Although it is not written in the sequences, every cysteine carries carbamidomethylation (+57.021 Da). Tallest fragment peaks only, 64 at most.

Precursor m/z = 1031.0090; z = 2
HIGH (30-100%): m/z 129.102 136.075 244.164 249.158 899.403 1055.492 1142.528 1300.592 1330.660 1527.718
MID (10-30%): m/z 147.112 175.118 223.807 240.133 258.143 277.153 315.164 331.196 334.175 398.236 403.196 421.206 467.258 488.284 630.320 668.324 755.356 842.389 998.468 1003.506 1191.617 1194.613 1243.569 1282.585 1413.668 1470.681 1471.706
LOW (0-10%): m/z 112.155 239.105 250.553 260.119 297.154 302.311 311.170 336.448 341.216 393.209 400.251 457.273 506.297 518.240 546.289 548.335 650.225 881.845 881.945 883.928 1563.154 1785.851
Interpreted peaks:
ion	m/z
y1 +K	147.112
y2 +P	244.164
y3 +S	331.196
y6 +SSY	668.324
y7 +S	755.356
y8 +S	842.389
y9 +G	899.403
y10 +V	998.468
y11 +G	1055.492
y12 +S	1142.528
y13 +T	1243.569
y14 +G	1300.592
y15 +I	1413.668
y16 +G	1470.681
y17 +G	1527.718
b2 +YI	277.153
b3 +G	334.175
b4 +S	421.206
y1-H2O	129.102
y14-H2O	1282.585
y20-H2O(2+)	883.928
b4-H2O	403.196
b7-H2O	630.320
a2	249.158
a4	393.209
internal IGS-H2O	240.133
internal IGS	258.143
internal GSLG	315.164
internal LGGI	341.216
imm. Y	136.075
Hits: {"YIGSLGGIGTSGVGSSSSYSPK": "99%"}
Modifications: none; Mass error: -1.3 ppm; Intensity explained: 69%; Bond coverage: 18 of 21; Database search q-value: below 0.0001; Observed mass: 2060.003 Da; Stretches of unproven order: Y1-I2, S17-Y19

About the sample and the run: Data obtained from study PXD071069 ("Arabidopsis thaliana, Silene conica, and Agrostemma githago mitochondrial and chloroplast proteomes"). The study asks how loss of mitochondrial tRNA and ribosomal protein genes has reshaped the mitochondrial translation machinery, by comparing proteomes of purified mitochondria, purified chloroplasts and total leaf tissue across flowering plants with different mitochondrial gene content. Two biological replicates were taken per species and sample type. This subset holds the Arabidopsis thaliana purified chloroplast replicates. Proteins were proteolysed with trypsin. Peptides were fragmented with HCD and the spectra were recorded on Q Exactive HF.